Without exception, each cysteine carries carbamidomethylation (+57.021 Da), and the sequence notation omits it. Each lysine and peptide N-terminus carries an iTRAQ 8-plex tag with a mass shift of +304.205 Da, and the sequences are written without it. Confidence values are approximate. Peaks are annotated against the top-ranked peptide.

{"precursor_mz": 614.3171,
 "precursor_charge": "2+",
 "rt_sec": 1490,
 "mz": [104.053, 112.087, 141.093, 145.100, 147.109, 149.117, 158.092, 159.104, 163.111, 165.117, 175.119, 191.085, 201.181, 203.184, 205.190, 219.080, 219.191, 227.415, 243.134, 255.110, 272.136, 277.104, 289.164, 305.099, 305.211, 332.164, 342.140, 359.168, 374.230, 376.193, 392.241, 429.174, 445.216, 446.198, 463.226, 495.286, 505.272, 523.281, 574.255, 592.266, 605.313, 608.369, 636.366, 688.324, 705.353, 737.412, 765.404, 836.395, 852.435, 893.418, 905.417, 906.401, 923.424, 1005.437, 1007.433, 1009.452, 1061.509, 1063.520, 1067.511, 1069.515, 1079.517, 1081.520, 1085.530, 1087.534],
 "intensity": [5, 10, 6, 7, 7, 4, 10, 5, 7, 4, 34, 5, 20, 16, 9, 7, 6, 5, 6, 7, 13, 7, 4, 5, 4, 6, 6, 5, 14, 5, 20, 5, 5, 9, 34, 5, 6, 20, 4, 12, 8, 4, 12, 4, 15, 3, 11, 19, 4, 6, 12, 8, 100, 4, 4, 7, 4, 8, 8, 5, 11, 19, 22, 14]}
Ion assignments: y1 at 175.119 | y2 at 289.164 | y3 at 376.193 | y4 at 463.226 | y5 at 592.266 | y6 at 705.353 | y7 at 836.395 | b1 at 392.241 | b2 at 523.281 | b3 at 636.366 | b4 at 765.404 | b5 at 852.435 | y1-NH3 at 158.092 | y2-NH3 at 272.136 | y3-NH3 at 359.168 | y4-H2O at 445.216 | y4-NH3 at 446.198 | y5-H2O at 574.255 | y6-NH3 at 688.324 | b2-H2O at 505.272 | a2 at 495.286 | a3 at 608.369 | a4 at 737.412 | precursor-H2O++ at 605.313 | imm M at 104.053 | imm R-NH3 at 112.087 | tag ion at 305.211
Top candidate: SMLESSNR (99%)
Calculated monoisotopic mass: 1226.6232 Da; Error: -2.9 ppm; Bond coverage: 7 of 7; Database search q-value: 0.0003; Precursor neutral mass: 1226.620 Da; Order not shown by the fragments: none

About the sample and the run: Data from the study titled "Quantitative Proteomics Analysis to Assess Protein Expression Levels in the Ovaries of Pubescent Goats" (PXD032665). The sample is from Capra hircus. Recorded for this sample: strain: Anhui white goat; material: ovary; itraq mix: prepubertal and pubertal ovaries. Cleaved with trypsin. The instrument in this experiment was Q Exactive HF.